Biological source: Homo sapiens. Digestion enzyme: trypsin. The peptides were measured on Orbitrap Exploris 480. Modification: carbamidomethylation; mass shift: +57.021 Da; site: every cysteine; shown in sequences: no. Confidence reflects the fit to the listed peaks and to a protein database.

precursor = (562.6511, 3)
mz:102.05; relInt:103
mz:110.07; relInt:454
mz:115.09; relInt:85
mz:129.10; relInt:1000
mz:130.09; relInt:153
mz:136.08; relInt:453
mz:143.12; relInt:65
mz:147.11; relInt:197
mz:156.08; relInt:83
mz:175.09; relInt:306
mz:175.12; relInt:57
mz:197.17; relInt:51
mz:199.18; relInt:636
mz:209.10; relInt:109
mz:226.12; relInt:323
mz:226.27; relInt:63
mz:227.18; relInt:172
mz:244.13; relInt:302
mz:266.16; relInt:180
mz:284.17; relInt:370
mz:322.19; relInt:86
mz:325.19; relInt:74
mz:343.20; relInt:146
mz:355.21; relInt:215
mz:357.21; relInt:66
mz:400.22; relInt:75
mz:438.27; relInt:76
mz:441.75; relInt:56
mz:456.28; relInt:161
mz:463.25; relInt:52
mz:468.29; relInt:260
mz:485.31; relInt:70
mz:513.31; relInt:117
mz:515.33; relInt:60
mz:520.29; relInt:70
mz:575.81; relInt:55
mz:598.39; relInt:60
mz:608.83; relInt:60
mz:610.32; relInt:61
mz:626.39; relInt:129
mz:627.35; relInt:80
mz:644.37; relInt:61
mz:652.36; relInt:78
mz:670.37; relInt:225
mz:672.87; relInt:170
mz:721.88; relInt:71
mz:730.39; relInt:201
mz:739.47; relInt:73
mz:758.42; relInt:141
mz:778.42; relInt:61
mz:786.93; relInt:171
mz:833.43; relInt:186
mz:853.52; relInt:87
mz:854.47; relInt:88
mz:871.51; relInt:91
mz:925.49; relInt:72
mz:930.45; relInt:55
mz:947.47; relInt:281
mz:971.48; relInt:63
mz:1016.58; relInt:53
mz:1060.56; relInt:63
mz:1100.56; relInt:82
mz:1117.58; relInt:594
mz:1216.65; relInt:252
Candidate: ILDKVGINYW[Oxidation]LAHK - very likely, 90%
Calculated mass: 1684.9301 Da; Share of listed intensity explained: 75%; Bond coverage: 13 of 13; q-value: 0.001; Species: Bos taurus
Peak annotations:
147.11 → y(1)
284.17 → y(2)
355.21 → y(3)
468.29 → y(4)
670.37 → y(5)
833.43 → y(6)
947.47 → y(7)
1060.56 → y(8)
1117.58 → y(9)
1216.65 → y(10)
608.83 → y(10)^2+
672.87 → y(11)^2+
730.39 → y(12)^2+
786.93 → y(13)^2+
227.18 → b(2)
626.39 → b(6)
739.47 → b(7)
853.52 → b(8)
1016.58 → b(9)
129.10 → y(1)-18
130.09 → y(1)-17
266.16 → y(2)-18
930.45 → y(7)-17
1100.56 → y(9)-17
721.88 → y(12)-17^2+
199.18 → a(2)
598.39 → a(6)
209.10 → AH internal
244.13 → DK internal
322.19 → LAH internal
343.20 → DKV internal
357.21 → LDK internal
400.22 → DKVG internal
456.28 → LDKV internal
110.07 → Imm-H
136.08 → Imm-Y